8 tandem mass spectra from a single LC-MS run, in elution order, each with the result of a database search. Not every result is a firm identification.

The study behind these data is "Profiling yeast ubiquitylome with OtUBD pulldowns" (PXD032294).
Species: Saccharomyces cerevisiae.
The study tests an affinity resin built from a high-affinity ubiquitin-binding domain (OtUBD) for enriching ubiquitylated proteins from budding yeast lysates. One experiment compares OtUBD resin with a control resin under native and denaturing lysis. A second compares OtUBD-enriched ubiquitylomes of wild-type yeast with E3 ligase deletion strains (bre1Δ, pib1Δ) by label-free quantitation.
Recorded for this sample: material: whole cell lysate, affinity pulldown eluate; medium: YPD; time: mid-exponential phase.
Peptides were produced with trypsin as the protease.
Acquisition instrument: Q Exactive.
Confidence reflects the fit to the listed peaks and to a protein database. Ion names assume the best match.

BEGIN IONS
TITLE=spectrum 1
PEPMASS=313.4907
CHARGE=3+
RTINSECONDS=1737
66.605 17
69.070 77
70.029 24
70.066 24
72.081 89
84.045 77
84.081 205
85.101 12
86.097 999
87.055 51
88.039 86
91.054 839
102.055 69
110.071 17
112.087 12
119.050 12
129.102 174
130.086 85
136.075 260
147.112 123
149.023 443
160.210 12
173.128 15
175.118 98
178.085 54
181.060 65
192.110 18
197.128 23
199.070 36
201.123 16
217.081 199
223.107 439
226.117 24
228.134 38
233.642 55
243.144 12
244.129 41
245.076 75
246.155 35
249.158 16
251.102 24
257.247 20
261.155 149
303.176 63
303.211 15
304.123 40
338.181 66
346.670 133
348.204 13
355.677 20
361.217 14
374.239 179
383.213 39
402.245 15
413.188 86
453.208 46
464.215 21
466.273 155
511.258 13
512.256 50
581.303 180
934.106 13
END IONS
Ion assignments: 147.112 y1 +K, 303.211 y2 +R, 466.273 y3 +Y, 233.642 y3^2, 581.303 y4 +D, 355.677 y5^2 +E, 413.188 y6^2 +D, 129.102 y1-H2O, 130.086 y1-NH3, 346.670 y5-H2O^2, 201.123 a2, 84.045 imm. E-H2O, 84.081 imm. K-NH3, 86.097 imm. L/I, 88.039 imm. D, 102.055 imm. E, 112.087 imm. R-NH3, 136.075 imm. Y
Proposed sequence: IDEDYRK (confidence 99%)
Chemical formula: C40H63N11O15
Calculated monoisotopic mass: 937.4505 Da
Mass error: -0.3 ppm
Intensity explained: 44%
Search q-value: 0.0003

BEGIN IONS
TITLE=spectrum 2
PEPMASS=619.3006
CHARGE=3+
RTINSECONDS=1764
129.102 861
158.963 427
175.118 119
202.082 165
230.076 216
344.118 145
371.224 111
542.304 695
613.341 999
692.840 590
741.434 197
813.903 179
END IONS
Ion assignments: 175.118 y1 +R, 542.304 y5, 613.341 y6 +A, 741.434 y7 +K, 371.224 y7^2, 692.840 y13^2, 813.903 y16^2 +GGK, 230.076 b2 +ND, 344.118 b4 +GG, 202.082 a2
Proposed sequence: NDGGKPTTDNDKAGPNVR (confidence 90%)
Chemical formula: C74H122N26O30
Calculated monoisotopic mass: 1854.8820 Da
Mass error: -1.1 ppm
Intensity explained: 73%
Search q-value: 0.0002

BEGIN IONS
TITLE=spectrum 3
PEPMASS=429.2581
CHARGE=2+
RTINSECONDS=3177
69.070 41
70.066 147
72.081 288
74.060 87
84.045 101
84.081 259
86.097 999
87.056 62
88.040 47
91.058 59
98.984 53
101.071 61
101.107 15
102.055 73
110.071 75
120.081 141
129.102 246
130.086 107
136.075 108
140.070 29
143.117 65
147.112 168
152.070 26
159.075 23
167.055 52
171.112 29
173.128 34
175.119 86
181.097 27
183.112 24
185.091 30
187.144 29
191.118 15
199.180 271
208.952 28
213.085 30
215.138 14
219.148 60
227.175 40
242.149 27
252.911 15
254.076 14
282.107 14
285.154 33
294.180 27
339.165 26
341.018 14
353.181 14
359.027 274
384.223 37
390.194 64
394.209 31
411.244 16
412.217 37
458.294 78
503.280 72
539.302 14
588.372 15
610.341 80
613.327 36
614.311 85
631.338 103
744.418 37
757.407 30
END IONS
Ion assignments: 147.112 y1 +K, 390.194 y3 +NE, 503.280 y4 +I, 631.338 y5 +Q, 744.418 y6 +I, 227.175 b2 +II, 129.102 y1-H2O, 130.086 y1-NH3, 613.327 y5-H2O, 614.311 y5-NH3, 199.180 a2, 84.045 imm. E-H2O, 84.081 imm. K-NH3, 86.097 imm. L/I, 87.056 imm. N, 101.071 imm. Q, 101.107 imm. K, 102.055 imm. E
Proposed sequence: IIQINEK (confidence 60%) / LIQINEK (confidence 35%)

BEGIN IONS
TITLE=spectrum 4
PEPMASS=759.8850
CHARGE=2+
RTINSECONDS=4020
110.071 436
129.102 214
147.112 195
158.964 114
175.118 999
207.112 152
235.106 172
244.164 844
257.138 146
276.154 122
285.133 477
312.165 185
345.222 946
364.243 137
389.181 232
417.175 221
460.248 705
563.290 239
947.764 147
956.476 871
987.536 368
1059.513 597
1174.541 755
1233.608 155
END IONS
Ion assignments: 175.118 y1 +R, 345.222 y3 +AV, 460.248 y4 +D, 956.476 y10, 235.106 b2 +SF, 563.290 b5 +TAR, 1059.513 b11, 1174.541 b12 +D, 389.181 b4-H2O, 207.112 a2
Proposed sequence: SFTARPLGGGDDAVR (confidence 90%)
Chemical formula: C64H103N21O22
Calculated monoisotopic mass: 1517.7587 Da
Mass error: -2.1 ppm
Intensity explained: 60%
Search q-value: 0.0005

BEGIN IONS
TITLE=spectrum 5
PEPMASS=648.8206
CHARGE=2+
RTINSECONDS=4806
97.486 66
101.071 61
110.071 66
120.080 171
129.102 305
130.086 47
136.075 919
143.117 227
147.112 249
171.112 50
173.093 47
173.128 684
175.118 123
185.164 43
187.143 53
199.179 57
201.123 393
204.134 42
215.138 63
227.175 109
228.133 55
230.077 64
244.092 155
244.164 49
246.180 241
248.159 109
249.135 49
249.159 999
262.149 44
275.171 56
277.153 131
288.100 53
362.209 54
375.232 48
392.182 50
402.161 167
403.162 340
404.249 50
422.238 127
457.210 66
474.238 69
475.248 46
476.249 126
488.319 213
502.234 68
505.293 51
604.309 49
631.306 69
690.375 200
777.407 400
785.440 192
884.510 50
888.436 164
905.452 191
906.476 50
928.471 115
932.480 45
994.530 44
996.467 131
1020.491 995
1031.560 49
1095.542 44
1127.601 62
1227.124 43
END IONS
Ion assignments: 175.118 y1 +R, 262.149 y2 +S, 375.232 y3 +L, 488.319 y4 +L, 690.375 y6 +SD, 777.407 y7 +S, 905.452 y8 +Q, 1020.491 y9 +D, 277.153 b2 +YI, 392.182 b3 +D, 888.436 y8-NH3, 502.234 b4-H2O, 249.159 a2, 173.128 internal LS-CO, 199.179 internal LL-CO, 201.123 internal LS, 227.175 internal LL, 244.092 internal DQ, 101.071 imm. Q, 136.075 imm. Y
Proposed sequence: YIDQSSDLLSR (confidence 90%)
Chemical formula: C55H89N15O21
Calculated monoisotopic mass: 1295.6357 Da
Mass error: -7.0 ppm
Intensity explained: 59%
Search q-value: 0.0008

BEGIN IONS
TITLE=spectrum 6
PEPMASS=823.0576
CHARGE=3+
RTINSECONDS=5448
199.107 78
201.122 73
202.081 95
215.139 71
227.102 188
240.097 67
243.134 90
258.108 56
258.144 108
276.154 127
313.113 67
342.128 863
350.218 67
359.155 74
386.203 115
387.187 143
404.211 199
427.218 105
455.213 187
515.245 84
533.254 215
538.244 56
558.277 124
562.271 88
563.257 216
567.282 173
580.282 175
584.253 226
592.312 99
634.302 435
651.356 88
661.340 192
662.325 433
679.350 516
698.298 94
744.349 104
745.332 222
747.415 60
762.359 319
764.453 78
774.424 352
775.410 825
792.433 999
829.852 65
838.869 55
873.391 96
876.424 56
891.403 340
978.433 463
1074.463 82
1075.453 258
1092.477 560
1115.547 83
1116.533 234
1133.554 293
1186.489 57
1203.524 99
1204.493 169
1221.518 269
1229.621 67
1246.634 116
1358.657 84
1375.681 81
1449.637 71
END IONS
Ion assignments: 276.154 y2 +EK, 404.211 y3 +Q, 533.254 y4 +E, 634.302 y5 +T, 762.359 y6 +Q, 891.403 y7 +E, 978.433 y8 +S, 1092.477 y9 +N, 1221.518 y10 +E, 1449.637 y12 +DL, 580.282 b5, 679.350 b6 +V, 792.433 b7 +I, 1133.554 b10 +PED, 567.282 b10^2, 1246.634 b11 +L, 1375.681 b12 +E, 258.144 y2-H2O, 386.203 y3-H2O, 387.187 y3-NH3, 515.245 y4-H2O, 744.349 y6-H2O, 745.332 y6-NH3, 873.391 y7-H2O, 1074.463 y9-H2O, 1075.453 y9-NH3, 1204.493 y10-NH3, 829.852 y14-NH3^2, 313.113 b3-NH3, 562.271 b5-H2O, 563.257 b5-NH3, 661.340 b6-H2O, 662.325 b6-NH3, 774.424 b7-H2O, 775.410 b7-NH3, 1115.547 b10-H2O, 1116.533 b10-NH3, 558.277 b10-H2O^2, 1229.621 b11-NH3, 1358.657 b12-NH3, 651.356 a6, 199.107 internal PE-CO, 202.081 internal SN, 215.139 internal LE-CO, 227.102 internal PE, 240.097 internal EQ-H2O, 243.134 internal LE, 258.108 internal EQ, 342.128 internal PED, 350.218 internal LHV, 359.155 internal EQT, 455.213 internal IPED, 584.253 internal PEDLE, 698.298 internal PEDLEN
Proposed sequence: QSNLHVIPEDLENSEQTEQEK (confidence 99%)
Chemical formula: C102H163N29O42
Calculated monoisotopic mass: 2466.1510 Da
Mass error: -0.0 ppm
Intensity explained: 94%
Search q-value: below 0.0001

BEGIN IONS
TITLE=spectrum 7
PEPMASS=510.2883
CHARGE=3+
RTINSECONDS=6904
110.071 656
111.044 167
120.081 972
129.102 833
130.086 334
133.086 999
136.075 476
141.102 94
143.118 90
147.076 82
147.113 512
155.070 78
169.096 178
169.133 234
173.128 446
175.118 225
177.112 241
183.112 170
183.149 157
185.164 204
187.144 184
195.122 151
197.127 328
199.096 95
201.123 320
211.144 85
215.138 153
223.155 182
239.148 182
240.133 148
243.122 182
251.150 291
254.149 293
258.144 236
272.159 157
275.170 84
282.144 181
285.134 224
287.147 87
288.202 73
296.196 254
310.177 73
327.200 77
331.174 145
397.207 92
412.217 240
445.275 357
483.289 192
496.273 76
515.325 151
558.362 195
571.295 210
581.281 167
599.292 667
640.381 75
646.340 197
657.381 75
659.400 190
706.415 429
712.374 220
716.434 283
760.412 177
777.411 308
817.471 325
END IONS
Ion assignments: 147.113 y1 +K, 275.170 y2 +Q, 445.275 y4 +GL, 558.362 y5 +L, 659.400 y6 +T, 716.434 y7 +G, 817.471 y8 +T, 251.150 b2 +HL, 599.292 b6, 712.374 b7 +I, 571.295 b12^2, 129.102 y1-H2O, 130.086 y1-NH3, 258.144 y2-NH3, 581.281 b6-H2O, 223.155 a2, 254.149 internal GIT-H2O, 272.159 internal GIT, 110.071 imm. H, 120.081 imm. F
Proposed sequence: HLGSFGITGTLGLQK (confidence 99%)
Chemical formula: C69H113N19O20
Calculated monoisotopic mass: 1527.8409 Da
Mass error: +1.4 ppm
Intensity explained: 45%
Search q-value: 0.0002

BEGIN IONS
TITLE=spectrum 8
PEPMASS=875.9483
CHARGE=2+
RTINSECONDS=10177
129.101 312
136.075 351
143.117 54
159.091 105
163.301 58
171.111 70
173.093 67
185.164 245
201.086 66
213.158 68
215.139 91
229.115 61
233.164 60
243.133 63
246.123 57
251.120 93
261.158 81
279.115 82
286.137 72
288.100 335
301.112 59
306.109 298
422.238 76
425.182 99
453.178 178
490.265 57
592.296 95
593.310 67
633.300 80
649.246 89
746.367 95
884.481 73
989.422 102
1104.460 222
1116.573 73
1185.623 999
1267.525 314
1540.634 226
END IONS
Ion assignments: 422.238 y3 +FQK, 884.481 y7, 1185.623 y10 +PGF, 593.310 y10^2, 306.109 b3 +SSM, 453.178 b4 +F, 129.101 y1-H2O, 288.100 b3-H2O, 425.182 a4, 490.265 internal TLFQ
Proposed sequence: SSMFLPGFFTTLFQK (confidence 90%)
Chemical formula: C85H123N17O21S
Calculated monoisotopic mass: 1749.8800 Da
Mass error: +1.2 ppm
Intensity explained: 45%
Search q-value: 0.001